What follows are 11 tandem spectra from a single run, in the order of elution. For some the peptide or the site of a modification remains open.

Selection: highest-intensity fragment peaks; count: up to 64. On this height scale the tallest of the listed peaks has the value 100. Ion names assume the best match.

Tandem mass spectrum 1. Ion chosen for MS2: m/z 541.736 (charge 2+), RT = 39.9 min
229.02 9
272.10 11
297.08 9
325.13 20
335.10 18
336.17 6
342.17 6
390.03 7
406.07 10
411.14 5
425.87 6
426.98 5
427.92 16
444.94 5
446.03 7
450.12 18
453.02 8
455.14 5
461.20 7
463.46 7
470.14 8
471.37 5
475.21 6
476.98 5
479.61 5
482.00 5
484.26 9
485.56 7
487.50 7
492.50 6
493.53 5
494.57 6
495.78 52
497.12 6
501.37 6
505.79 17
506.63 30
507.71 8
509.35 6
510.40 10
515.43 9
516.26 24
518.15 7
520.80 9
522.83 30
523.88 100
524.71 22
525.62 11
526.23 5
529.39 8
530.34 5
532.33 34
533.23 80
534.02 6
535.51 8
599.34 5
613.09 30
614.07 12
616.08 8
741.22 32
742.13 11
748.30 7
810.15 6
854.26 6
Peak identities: 229.02 = b2+, 325.13 = b3-NH3+, 335.10 = y2+, 342.17 = b3+, 427.92 = y6++, 450.12 = y3+, 470.14 = b4+, 532.33 = precursor-H2O++, 613.09 = y4+, 614.07 = y4+ M+1, 741.22 = y5+, 742.13 = y5+ M+1, 748.30 = b6+, 854.26 = y6+
Top hit: [Carbamidomethyl]-NGLQYDC[Carbamidomethyl]R
Est. probability: 60%
Competing matches: none of these - 40%

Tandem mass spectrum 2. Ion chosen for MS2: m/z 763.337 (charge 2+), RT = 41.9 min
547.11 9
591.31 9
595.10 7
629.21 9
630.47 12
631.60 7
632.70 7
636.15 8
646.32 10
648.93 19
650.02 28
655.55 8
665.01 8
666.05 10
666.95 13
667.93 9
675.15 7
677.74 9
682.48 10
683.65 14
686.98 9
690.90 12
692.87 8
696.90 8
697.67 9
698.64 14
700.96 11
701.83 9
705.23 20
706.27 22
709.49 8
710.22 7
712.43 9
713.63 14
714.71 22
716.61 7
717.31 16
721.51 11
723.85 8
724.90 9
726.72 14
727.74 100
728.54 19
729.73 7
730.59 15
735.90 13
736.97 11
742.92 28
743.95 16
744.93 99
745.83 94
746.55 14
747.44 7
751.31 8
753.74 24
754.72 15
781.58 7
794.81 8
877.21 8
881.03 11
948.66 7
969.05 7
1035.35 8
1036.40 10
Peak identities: 547.11 = y5+, 646.32 = y6+, 717.31 = y7+, 1035.35 = y10+
Top hit: TNQFSAC[Carbamidomethyl]AVNNN[Deamidated]GK
Est. probability: 55%
Competing matches: TNQFSAC[Carbamidomethyl]AVNN[Deamidated]NGK - 15%; TNQFSAC[Carbamidomethyl]AVN[Deamidated]NNGK - 10%; none of these - 20%

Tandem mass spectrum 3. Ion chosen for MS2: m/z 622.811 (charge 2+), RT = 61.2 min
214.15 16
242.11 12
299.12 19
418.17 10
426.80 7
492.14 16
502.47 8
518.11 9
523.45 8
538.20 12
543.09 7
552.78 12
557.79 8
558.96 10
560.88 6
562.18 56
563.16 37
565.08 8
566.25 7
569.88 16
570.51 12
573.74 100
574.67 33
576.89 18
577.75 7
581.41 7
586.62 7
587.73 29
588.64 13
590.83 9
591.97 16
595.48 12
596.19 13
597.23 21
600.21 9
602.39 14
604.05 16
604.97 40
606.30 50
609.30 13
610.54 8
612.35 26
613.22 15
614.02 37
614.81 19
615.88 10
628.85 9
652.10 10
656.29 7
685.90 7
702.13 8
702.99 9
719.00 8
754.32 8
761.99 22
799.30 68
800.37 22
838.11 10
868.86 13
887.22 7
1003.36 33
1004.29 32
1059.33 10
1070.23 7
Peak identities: 214.15 = a2+, 242.11 = b2+, 299.12 = b3+, 418.17 = a4+, 502.47 = y8++, 538.20 = y4-NH3+, 543.09 = b5+, 558.96 = y9++, 614.02 = precursor-H2O++, 702.13 = y5+, 799.30 = y6+, 800.37 = y6+ M+1, 1003.36 = y8+, 1070.23 = b9+
Top hit: [Carbamidomethyl]-ALGFPFEHNR
Est. probability: 35%
Competing matches: none of these - 65%

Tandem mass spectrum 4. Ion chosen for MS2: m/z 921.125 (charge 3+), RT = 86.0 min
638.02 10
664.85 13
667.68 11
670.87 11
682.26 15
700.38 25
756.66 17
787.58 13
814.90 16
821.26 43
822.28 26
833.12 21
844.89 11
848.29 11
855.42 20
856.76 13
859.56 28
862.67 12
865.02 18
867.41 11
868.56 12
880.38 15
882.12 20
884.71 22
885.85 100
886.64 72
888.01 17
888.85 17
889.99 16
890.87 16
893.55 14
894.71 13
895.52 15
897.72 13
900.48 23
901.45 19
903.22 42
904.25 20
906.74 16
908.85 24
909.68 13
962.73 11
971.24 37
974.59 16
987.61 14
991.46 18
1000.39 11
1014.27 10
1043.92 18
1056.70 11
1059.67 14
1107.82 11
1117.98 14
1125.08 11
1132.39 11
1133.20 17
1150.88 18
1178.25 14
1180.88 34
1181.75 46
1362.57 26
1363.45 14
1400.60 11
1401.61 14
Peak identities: 700.38 = y13++, 821.26 = y7+, 822.28 = y7+ M+1, 885.85 = b16++, 971.24 = b18++, 991.46 = y9+, 1107.82 = y20++, 1180.88 = b22++ or y21++, 1362.57 = b12+, 1363.45 = b12+ M+1
Top hit: AEVTFSDRVEDLPDPVAVGSYLPER
Est. probability: 40%
Competing matches: none of these - 60%

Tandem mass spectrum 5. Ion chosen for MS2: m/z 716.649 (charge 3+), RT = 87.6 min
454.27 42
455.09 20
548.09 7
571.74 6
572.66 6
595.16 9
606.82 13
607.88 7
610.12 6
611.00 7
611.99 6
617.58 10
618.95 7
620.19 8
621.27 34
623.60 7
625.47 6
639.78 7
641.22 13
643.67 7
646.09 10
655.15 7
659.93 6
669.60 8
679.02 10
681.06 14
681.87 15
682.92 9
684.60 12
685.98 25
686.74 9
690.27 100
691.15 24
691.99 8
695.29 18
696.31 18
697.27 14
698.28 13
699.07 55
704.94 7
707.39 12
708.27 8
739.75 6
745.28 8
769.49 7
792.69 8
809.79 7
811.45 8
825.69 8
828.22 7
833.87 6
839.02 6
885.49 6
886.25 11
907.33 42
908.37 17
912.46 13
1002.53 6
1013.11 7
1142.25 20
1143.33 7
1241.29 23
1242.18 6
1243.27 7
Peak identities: nothing assigned
Top hit: none found

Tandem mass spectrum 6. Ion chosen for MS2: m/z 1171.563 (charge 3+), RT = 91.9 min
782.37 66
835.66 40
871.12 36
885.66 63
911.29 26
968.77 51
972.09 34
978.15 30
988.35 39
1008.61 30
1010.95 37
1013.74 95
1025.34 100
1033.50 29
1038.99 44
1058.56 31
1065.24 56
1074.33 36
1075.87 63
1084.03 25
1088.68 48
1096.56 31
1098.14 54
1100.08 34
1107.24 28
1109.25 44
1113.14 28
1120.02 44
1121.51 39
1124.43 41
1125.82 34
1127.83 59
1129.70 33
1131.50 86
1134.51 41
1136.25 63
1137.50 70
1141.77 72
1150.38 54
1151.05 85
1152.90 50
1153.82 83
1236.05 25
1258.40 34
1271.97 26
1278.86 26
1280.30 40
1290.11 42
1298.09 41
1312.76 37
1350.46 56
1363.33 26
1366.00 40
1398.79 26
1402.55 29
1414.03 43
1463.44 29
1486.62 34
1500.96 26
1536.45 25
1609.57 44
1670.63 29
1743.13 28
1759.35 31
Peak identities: 782.37 = y8+, 911.29 = y9+, 1058.56 = y10+, 1088.68 = b9+, 1127.83 = y21++, 1366.00 = b24++, 1486.62 = y13+ or b13+, 1536.45 = b28++, 1670.63 = y15+
Top hit: C[Carbamidomethyl]C[Carbamidomethyl]LYAGIHLNGINPGTTPSQWNFQ[Deamidated]VGPSPGIR
Est. probability: 70%
Competing matches: none of these - 30%

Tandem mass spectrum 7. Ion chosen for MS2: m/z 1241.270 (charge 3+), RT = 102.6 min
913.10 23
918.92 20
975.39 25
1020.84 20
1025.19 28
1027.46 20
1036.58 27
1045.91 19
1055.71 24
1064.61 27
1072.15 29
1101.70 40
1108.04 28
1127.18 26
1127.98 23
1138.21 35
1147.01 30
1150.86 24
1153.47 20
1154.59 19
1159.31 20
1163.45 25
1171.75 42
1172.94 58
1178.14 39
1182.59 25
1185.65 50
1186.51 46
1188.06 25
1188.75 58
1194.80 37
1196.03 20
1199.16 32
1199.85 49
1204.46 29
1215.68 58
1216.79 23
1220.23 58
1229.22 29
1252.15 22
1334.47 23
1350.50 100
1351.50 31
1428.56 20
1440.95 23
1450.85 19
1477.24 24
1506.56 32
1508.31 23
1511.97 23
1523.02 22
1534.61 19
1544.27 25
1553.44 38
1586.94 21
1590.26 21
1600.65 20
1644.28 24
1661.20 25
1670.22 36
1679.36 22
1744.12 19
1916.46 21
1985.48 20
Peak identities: 1036.58 = y10+, 1108.04 = b20++, 1185.65 = b22++, 1199.85 = y24++, 1350.50 = y13+, 1351.50 = y13+ M+1, 1506.56 = y15+, 1534.61 = b13-H2O+ or y30++, 1586.94 = b30++, 1916.46 = b16+
Top hit: FETFEEVVDRANDSNYGLGAGVVTNDVTTALAFAK selected as M+1
Est. probability: 30%
Competing matches: FETFEEVVDRAN[Deamidated]DSNYGLGAGVVTNDVTTALAFAK - 10%; FETFEEVVDRANDSN[Deamidated]YGLGAGVVTNDVTTALAFAK - 10%; none of these - 50%

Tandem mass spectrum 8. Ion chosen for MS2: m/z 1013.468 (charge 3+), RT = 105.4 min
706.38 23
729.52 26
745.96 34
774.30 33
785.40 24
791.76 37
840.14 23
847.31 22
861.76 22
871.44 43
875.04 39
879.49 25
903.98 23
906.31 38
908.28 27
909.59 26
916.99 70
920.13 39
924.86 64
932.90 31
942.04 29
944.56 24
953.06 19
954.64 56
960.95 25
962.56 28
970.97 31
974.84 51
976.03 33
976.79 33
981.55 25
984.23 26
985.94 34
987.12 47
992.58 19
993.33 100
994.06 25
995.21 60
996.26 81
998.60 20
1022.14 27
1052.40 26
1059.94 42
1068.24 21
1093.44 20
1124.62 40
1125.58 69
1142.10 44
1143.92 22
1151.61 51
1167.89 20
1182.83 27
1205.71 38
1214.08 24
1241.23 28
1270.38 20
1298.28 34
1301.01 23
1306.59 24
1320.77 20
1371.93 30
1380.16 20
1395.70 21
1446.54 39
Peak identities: nothing assigned
Top hit: no confident match

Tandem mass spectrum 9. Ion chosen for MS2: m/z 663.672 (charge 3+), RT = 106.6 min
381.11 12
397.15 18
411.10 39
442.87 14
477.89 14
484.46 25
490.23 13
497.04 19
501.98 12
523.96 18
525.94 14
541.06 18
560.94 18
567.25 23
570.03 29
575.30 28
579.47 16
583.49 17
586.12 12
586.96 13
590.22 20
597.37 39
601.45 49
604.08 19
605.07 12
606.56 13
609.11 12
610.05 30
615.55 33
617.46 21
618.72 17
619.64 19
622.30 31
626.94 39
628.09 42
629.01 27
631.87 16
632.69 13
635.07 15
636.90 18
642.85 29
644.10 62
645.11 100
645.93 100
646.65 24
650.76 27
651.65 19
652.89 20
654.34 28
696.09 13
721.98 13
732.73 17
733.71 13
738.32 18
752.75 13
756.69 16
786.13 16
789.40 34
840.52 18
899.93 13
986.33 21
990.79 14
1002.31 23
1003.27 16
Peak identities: 411.10 = y3+, 497.04 = b5+, 575.30 = b11++, 601.45 = y10++, 618.72 = b12++, 732.73 = b14++, 786.13 = b8+, 789.40 = b15++, 986.33 = b10+, 1002.31 = y8+, 1003.27 = y8+ M+1
Top hit: NGPVEAAFTVYSDLLTYK selected as M+1
Est. probability: 50%
Competing matches: none of these - 50%

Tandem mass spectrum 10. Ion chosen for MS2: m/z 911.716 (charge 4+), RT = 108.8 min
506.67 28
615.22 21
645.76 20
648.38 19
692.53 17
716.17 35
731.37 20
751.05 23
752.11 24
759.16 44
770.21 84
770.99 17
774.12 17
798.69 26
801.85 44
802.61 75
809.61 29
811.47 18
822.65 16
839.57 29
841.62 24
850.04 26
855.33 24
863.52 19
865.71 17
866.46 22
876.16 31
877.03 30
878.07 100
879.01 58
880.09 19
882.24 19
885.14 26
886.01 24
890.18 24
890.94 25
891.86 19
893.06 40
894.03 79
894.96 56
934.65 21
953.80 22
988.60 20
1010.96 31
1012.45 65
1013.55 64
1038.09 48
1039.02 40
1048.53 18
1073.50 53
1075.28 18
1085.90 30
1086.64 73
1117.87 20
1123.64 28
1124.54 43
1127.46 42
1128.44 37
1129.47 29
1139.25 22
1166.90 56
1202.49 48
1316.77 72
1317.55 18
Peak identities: 648.38 = b11++, 692.53 = b18+++, 716.17 = b19+++, 731.37 = y6+, 759.16 = b20+++, 866.46 = b15++, 988.60 = b17++, 1012.45 = y9+, 1038.09 = b18++, 1048.53 = b28+++, 1073.50 = b19++, 1127.46 = y10+, 1128.44 = y10+ M+1, 1202.49 = b21++, 1316.77 = b23++
Top hit: NHIEDC[Carbamidomethyl]VSLARPLLIEDVAEELDPALDNILEK
Est. probability: 99%
PTMs: carbamidomethylation on C6; Calculated mass: 3642.8451 Da

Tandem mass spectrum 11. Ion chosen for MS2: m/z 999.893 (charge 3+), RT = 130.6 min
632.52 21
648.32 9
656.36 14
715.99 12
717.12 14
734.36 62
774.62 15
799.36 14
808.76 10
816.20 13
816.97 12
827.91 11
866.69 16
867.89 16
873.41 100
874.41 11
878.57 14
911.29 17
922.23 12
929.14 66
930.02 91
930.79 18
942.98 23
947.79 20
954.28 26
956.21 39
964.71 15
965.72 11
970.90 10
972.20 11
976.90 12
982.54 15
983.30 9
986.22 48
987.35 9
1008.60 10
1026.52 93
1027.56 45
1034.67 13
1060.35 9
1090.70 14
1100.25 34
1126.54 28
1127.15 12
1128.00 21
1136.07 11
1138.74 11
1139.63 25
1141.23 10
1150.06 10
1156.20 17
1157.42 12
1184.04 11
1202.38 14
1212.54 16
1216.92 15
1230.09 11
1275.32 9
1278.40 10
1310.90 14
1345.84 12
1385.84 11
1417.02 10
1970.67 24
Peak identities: 632.52 = y6+, 799.36 = b7+, 873.41 = b15++, 930.02 = b16++, 986.22 = b17++, 1008.60 = y10-H2O+, 1026.52 = y10+, 1027.56 = y10+ M+1, 1100.25 = y20++, 1126.54 = b10+, 1127.15 = b20++, 1139.63 = y11+, 1184.04 = b21++
Top hit: NEALEELPTETLQ[Deamidated]YLLLPALLGTLTLK
Est. probability: 75%
Competing matches: NEALEELPTETLQYLLLPALLGTLTLK selected as M+1 - 10%; none of these - 15%
Protein match: Immunoglobulin-binding protein 1 (PMACD_LOCUS15594, A0A821XYD2)

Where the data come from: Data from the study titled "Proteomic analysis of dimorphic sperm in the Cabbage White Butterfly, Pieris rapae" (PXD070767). Sample: Pieris rapae rapae. Sperm from ejaculatory duct separated by panning in PBS with protease inhibitor, pelleted; tryptic peptides on 50 cm PepMap C18, 240 min gradient, Orbitrap Fusion Lumos DDA positive mode, CID MS2; label-free quantification in Proteome Discoverer 2.4. Experimental condition: health: wild-caught adult male. The enzyme used for digestion was trypsin. Instrument and fragmentation method: Orbitrap Fusion Lumos, CID. The fragment scans are low resolution (about ±0.5 m/z).